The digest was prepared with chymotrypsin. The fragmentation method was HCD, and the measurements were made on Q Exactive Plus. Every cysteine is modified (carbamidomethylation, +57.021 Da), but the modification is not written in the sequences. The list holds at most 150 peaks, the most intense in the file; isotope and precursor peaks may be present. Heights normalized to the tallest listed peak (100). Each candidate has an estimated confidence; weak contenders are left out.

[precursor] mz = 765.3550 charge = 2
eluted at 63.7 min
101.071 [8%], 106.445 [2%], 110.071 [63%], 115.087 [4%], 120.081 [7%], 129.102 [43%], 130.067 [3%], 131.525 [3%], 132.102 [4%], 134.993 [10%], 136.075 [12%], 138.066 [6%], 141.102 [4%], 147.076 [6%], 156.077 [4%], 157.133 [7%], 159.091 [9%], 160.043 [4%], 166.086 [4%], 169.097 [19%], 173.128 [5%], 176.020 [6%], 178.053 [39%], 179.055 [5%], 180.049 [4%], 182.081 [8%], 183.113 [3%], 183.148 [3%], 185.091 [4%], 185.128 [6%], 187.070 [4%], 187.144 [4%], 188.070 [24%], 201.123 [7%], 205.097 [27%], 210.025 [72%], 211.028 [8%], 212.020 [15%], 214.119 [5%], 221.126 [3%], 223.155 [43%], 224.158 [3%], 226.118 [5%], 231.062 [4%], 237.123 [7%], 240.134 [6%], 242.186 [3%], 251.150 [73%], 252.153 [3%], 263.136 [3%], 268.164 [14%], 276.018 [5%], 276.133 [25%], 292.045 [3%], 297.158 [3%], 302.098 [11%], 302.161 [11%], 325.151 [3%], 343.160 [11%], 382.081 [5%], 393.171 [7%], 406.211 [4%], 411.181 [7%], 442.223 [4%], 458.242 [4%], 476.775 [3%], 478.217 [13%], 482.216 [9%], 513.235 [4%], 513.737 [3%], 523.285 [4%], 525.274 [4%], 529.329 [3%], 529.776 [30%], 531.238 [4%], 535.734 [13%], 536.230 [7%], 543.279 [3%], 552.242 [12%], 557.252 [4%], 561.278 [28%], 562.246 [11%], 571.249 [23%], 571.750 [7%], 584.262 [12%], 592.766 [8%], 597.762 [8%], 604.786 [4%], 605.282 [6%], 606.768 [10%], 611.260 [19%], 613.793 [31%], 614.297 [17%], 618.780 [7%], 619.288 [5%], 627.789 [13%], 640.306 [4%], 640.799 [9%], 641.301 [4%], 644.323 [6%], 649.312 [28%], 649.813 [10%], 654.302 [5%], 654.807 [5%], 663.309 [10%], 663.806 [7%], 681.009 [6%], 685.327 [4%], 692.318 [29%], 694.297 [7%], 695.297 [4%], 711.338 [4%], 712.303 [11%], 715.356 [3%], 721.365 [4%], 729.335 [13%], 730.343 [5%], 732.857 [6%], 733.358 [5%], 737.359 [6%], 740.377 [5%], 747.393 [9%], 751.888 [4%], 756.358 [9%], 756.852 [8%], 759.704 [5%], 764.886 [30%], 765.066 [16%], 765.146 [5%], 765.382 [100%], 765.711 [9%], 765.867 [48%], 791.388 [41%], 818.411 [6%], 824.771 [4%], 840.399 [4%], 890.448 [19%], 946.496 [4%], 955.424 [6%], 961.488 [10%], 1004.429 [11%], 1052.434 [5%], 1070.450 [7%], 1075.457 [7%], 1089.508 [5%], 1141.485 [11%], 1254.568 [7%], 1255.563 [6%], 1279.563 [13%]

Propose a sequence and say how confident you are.
HLCAETKDDALAW (0.99)

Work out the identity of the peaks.
251.15 → b2
110.07 → imm. H
223.16 → a2
205.10 → y1
276.13 → y2
571.25 → b10^2
611.26 → b5
1279.56 → y11
535.73 → b9^2
478.22 → b8^2
627.79 → b11^2
1141.49 → b10
302.10 → DDA internal
712.30 → b6
562.25 → b10-H2O^2
663.31 → b12^2
159.09 → imm. W
756.36 → parent-H2O^2
482.22 → b4
1070.45 → b9
663.81 → b12^2 13C
1254.57 → b11
618.78 → b11-H2O^2
571.75 → b10^2 13C
411.18 → b3
393.17 → b3-H2O
694.30 → b6-H2O
1255.56 → b11 13C
818.41 → y7
955.42 → b8
654.30 → b12-H2O^2
654.81 → b12-H2O^2 13C
1052.43 → b9-H2O
840.40 → b7
695.30 → b6-H2O 13C
252.15 → b2 13C
224.16 → a2 13C

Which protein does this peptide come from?
Pleckstrin homology domain-containing family B member 1 (PLEKHB1, Q9UF11), residues 107 to 119.

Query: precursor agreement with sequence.
The calculated m/z comes out at 765.3563, for an error of -1.7 ppm.

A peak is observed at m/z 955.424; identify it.
mz=955.424; ion=b8; description=the first 8 residues (HLCAETKD), charge 1+